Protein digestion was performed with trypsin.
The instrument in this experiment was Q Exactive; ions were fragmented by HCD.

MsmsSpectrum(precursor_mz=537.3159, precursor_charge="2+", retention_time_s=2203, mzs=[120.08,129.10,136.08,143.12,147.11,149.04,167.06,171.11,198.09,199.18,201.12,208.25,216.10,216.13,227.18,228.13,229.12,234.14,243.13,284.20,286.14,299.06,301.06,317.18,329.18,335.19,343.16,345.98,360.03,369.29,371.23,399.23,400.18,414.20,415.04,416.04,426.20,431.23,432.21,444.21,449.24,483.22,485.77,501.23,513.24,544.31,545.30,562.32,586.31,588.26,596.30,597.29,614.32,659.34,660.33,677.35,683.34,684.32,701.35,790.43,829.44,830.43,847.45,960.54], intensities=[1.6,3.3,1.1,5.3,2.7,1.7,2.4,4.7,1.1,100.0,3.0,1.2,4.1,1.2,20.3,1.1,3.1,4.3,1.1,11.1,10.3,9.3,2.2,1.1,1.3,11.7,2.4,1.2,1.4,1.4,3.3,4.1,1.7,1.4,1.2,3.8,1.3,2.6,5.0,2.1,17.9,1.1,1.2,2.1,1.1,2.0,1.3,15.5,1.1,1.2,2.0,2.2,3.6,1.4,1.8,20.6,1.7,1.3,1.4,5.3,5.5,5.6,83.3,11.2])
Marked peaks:
y1 +K	147.11
y2 +S	234.14
y3 +T	335.19
y4 +N	449.24
y5 +I	562.32
y6 +D	677.35
y7 +I	790.43
y8 +G	847.45
y9 +I	960.54
b2 +II	227.18
b3 +G	284.20
y1-H2O	129.10
y2-H2O	216.13
y3-H2O	317.18
y4-H2O	431.23
y4-NH3	432.21
y5-H2O	544.31
y5-NH3	545.30
y6-H2O	659.34
y6-NH3	660.33
y8-H2O	829.44
y8-NH3	830.43
a2	199.18
int IG-CO	143.12
int IG	171.11
int NT-H2O	198.09
int ID-CO	201.12
int NT	216.10
int IN	228.13
int ID	229.12
int GID	286.14
int INT	329.18
int DIN	343.16
int IGID	399.23
int DINT	444.21
Best hit: IIGIDINTSK, 0.99
Modified residues: none | Share of listed intensity explained: 87% | Backbone bonds with an ion: 9 of 9